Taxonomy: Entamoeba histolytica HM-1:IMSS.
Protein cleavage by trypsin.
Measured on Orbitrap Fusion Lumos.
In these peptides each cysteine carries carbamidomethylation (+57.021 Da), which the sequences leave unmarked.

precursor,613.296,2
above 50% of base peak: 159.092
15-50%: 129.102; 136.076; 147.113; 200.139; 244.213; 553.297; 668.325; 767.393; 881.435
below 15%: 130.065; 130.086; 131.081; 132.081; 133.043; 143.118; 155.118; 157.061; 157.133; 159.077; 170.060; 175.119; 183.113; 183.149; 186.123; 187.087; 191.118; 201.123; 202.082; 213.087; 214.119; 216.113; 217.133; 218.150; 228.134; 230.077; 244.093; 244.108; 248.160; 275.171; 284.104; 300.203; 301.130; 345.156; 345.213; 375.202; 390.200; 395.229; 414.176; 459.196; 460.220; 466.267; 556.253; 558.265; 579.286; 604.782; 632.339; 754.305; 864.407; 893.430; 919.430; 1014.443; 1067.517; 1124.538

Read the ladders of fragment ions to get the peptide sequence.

Since the precursor at m/z 613.296 has charge 2+, its neutral mass is 1224.577 Da.

With water plus a proton (19.018) as the starting point, the y ladder from the C-terminus reads:
y1 147.113: +128.095 = K
y2 248.160: +101.047 = T
y3 395.229: +147.069 = F
y4 466.267: +71.038 = A
y5 553.297: +87.030 = S
y6 668.325: +115.028 = D
y7 767.393: +99.068 = V
y8 881.435: +114.042 = N
y9 1067.517: +186.082 = W
y10 1124.538: +57.021 = G
MH+ exceeds the last y ion by 101.05, corresponding to T

Series: b; read from: N-terminus; start: a proton (1.007):
b2 159.077: +158.070 = a gap, perhaps A + S, or G + T
b3 345.156: +186.079 = W
b4 459.196: +114.040 = N
b5 558.265: +99.069 = V

matched_peptide = TGWNVDSAFTK; calculated_mass = 1224.578 Da.

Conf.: confident, 99%
Fragment assignments:
ion	m/z
imm(W)	159.092
y8	881.435
y6	668.325
y1-18	129.102
y7	767.393
y1	147.113
y5	553.297
y1-17	130.086
y2	248.160
y3	395.229
b2	159.077
b3	345.156
internal GW	244.108
internal WN	301.130
a2	131.081
y9	1067.517
y8-17	864.407
internal NV-28	186.123
internal NV	214.119
y4	466.267
b4	459.196
internal GW-28	216.113
y10	1124.538
parent-17^2	604.782
b5	558.265